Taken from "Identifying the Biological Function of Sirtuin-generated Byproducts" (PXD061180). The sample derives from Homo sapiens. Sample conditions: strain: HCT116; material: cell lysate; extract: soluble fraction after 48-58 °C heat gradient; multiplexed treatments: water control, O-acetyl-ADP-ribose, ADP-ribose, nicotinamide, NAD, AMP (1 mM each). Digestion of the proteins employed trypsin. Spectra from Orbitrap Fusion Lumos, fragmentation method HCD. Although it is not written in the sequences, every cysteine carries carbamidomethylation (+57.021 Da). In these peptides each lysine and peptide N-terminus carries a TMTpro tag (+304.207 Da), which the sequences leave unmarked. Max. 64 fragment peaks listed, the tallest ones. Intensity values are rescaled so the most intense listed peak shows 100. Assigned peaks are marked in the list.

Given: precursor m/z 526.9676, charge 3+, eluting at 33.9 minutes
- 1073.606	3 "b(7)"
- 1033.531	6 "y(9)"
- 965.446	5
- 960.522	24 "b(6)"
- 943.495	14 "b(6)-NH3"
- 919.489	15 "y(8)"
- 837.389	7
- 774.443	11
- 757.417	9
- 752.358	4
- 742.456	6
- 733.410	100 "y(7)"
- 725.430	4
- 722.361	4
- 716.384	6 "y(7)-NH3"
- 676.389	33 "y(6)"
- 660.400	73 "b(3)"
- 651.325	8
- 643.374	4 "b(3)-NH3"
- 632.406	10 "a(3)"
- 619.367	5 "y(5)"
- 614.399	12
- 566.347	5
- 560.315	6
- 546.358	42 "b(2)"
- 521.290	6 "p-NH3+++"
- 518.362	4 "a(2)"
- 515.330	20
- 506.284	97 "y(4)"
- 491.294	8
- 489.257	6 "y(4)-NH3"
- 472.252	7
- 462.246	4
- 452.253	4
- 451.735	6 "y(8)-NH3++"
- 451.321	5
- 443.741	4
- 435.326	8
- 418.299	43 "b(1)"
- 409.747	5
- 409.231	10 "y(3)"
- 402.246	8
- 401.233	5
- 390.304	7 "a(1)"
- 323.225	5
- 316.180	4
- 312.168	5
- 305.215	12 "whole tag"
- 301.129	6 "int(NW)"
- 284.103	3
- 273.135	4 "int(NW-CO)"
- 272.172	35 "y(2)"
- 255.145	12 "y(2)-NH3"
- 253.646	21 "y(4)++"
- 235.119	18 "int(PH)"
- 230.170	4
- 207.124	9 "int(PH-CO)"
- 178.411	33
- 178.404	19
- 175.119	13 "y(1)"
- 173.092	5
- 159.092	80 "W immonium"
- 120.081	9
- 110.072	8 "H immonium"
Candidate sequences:
#1 LQNWGGLPHPR, probability 99%
Modifications: only the fixed ones; Molecular formula: C66[13C]7H112N20[15N]2O17; Monoisotopic mass: 1577.8751 Da; Precursor mass error: +3.7 ppm; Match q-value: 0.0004; Precursor neutral mass: 1577.881 Da